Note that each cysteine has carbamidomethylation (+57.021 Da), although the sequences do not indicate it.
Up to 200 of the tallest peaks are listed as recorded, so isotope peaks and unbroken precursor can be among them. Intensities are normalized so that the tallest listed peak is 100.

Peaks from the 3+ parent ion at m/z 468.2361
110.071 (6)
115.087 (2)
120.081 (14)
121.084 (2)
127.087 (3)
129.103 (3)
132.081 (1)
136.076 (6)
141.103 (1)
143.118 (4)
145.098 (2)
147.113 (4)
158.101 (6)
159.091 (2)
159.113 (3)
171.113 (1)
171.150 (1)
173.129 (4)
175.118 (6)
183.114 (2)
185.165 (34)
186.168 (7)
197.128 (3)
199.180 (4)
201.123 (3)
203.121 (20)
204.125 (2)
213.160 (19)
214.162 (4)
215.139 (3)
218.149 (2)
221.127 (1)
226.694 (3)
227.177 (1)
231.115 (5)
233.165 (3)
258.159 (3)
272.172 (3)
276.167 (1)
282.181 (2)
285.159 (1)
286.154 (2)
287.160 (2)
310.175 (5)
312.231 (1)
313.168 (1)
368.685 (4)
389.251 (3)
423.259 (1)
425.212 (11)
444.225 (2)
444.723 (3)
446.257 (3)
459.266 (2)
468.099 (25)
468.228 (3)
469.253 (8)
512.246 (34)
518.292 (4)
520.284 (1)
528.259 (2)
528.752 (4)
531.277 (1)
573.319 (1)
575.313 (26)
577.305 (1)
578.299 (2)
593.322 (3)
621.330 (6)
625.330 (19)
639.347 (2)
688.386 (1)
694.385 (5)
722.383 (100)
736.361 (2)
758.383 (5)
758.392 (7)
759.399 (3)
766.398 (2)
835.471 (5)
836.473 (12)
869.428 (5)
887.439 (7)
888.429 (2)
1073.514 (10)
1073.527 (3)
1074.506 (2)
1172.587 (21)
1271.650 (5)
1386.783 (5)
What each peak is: 175.118 -> y1 +R | 272.172 -> y2 +P | 520.284 -> y4 +FT | 621.330 -> y5 +T | 758.392 -> y6 +H | 887.439 -> y7 +E | 444.225 -> y7^2 | 1073.514 -> y8 +W | 1172.587 -> y9 +V | 1271.650 -> y10 +V | 231.115 -> b2 +MV | 869.428 -> y7-H2O | 528.259 -> y8-H2O^2 | 528.752 -> y8-NH3^2 | 203.121 -> a2 | 110.071 -> immonium H | 120.081 -> immonium F | 159.091 -> immonium W | 121.084 -> immonium F+i | 204.125 -> a2+i | 759.399 -> y6+i
Best hit: MVVWEHTFTPR
Match probability: 0.99
Modifications: none | Calculated mass: 1401.6863 Da | Precursor mass error: +0.1 ppm | Cleavages seen: 9 of 10 | Species: Homo sapiens

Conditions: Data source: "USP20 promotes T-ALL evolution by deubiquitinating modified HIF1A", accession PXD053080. The material is from Homo sapiens. Sample conditions: material: cell lysate immunoprecipitate; genotype: USP20-Flag overexpression; treatment: anti-Flag (USP20-Flag) pull-down. The protein sample was treated with trypsin for digestion. Spectra from Orbitrap Exploris 480. The peak lists were processed by MaxQuant, which moves fragments of known charge to their 1+ m/z.